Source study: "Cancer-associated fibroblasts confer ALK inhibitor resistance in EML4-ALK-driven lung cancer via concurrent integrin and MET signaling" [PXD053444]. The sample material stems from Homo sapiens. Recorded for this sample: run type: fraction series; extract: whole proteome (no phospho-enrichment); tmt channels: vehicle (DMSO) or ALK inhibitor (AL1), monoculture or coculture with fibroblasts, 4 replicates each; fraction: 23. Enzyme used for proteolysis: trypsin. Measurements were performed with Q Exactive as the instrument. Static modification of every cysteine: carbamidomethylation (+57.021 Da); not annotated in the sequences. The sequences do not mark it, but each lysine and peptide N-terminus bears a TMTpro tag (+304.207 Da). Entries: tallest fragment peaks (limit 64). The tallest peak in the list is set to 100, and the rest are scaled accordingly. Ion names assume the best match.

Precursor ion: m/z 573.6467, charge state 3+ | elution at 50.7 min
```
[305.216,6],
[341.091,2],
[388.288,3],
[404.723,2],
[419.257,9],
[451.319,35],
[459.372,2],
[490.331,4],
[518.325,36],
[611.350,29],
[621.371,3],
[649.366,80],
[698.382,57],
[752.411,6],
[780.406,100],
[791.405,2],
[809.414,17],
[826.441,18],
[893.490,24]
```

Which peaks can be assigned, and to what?
305.216  tag ion
404.723  y4-H2O++
419.257  b1
451.319  y1
490.331  a2
518.325  b2
611.350  y2
621.371  a3
649.366  b3
698.382  y3
752.411  a4
780.406  b4
809.414  y4-NH3
826.441  y4
893.490  b5

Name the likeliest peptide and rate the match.
NVMMIQSCK (confidence 99%)